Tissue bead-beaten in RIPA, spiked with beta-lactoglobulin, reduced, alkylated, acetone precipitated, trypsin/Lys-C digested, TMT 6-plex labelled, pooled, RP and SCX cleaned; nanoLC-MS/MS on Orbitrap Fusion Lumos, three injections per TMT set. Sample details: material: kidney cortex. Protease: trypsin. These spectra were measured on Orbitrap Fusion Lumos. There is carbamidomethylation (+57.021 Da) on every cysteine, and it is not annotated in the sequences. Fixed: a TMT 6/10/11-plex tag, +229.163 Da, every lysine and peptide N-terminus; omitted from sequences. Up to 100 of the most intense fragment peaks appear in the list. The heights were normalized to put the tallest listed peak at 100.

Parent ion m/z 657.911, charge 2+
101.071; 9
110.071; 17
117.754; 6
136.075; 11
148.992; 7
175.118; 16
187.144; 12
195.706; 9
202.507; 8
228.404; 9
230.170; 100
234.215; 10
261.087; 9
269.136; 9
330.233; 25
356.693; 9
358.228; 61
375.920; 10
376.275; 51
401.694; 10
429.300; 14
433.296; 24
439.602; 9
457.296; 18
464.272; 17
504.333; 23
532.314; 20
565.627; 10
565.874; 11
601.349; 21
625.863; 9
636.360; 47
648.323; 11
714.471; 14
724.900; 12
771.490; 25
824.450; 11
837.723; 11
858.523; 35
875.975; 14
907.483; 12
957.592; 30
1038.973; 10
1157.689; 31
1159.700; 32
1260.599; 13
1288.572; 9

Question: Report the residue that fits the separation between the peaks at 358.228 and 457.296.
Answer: A difference of 99.068 is observed; it matches valine (V), residue mass 99.068.

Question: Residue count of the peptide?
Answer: The peptide is 9 residues long.

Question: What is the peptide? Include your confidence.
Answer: {"QVSGPLAGK": "99%"}

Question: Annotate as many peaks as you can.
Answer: 376.275 = y1; 433.296 = y2; 504.333 = y3; 714.471 = y5; 771.490 = y6; 858.523 = y7; 957.592 = y8; 358.228 = b1; 457.296 = b2; 601.349 = b4; 330.233 = a1; 429.300 = a2; 101.071 = Imm-Q; 230.170 = intact tag

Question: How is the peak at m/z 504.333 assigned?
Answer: The annotation at m/z 504.333 is y3, which stands for the last 3 residues (AGK), charge 1+.